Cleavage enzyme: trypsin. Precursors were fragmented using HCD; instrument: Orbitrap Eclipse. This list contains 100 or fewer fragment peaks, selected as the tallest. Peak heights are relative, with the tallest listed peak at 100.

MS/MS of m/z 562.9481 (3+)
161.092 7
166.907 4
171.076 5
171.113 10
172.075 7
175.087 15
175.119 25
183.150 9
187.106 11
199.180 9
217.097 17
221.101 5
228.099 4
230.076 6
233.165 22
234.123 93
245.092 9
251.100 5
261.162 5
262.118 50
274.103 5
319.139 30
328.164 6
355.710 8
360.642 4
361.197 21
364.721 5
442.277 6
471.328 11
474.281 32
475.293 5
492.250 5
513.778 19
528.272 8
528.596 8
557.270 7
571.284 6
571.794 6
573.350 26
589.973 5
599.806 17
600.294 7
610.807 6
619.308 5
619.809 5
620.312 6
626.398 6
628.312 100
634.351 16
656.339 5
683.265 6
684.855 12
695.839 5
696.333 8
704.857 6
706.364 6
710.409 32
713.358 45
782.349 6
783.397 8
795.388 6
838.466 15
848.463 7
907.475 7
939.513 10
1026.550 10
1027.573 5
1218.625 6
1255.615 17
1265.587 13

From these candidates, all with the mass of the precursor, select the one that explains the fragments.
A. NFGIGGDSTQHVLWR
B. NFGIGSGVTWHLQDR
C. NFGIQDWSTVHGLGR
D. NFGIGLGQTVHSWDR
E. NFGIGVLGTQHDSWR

A. For the b and y ions, the match counts are 18 for A, 8 for B, 7 for C, 8 for D and 10 for E.

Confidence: 0.99
Assigned peaks:
171.113	int(GI)
175.119	y1
230.076	int(GGD)
234.123	a2
245.092	b2-17
262.118	b2
319.139	b3
355.710	y5^2+
361.197	y2
474.281	y3
513.778	y8^2+
557.270	precursor-17^3+
571.284	y9^2+
573.350	y4
599.806	y10^2+
619.308	y11-18^2+
619.809	y11-18^2+ isotope
620.312	y11-18^2+ 2nd isotope
628.312	y11^2+
684.855	y12^2+
704.857	y13-17^2+
710.409	y5
713.358	y13^2+
838.466	y6
939.513	y7
1026.550	y8
1255.615	y11